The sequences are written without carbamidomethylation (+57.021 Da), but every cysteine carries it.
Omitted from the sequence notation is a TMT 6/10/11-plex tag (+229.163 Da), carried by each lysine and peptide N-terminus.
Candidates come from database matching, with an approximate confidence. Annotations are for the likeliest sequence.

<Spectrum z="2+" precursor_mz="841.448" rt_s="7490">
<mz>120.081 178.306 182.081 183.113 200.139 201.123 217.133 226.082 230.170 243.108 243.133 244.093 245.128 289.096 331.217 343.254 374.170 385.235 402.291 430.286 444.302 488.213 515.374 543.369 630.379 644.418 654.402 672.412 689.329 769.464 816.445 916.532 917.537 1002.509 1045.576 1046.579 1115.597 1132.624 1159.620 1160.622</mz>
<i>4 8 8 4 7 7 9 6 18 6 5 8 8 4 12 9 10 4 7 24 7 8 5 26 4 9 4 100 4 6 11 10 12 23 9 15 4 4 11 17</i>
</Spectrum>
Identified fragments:
m/z 182.081: y1 +Y
m/z 331.217: b1 +T
m/z 430.286: b2 +V
m/z 543.369: b3 +I
m/z 672.412: b4 +E
m/z 769.464: b5 +P
m/z 916.532: b6 +F
m/z 1045.576: b7 +E
m/z 1159.620: b8 +N
m/z 654.402: b4-H2O
m/z 402.291: a2
m/z 515.374: a3
m/z 644.418: a4
m/z 217.133: int PF-CO
m/z 226.082: int EN-H2O
m/z 243.133: int IE
m/z 244.093: int EN
m/z 245.128: int PF
m/z 374.170: int EPF
m/z 488.213: int PFEN
m/z 120.081: immonium F
m/z 230.170: tag ion
m/z 917.537: b6 isotope
Proposed sequence: TVIEPFENIEVY [0.99]
Formula: C76[13C]4H121N14[15N]O24 | Share of listed intensity explained: 70% | Bonds covered: 9 of 11 | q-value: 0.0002 | Neutral mass: 1680.881 Da | Termini: one end was not made by the enzyme

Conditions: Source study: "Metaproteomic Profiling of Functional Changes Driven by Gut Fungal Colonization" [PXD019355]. Organism of origin: Mus musculus. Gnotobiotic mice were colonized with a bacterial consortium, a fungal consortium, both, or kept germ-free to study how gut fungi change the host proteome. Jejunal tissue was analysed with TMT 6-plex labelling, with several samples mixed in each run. Experimental condition: material: jejunal tissue. The proteins underwent trypsin digestion. Fragmentation by HCD; spectra measured on Orbitrap Fusion Lumos.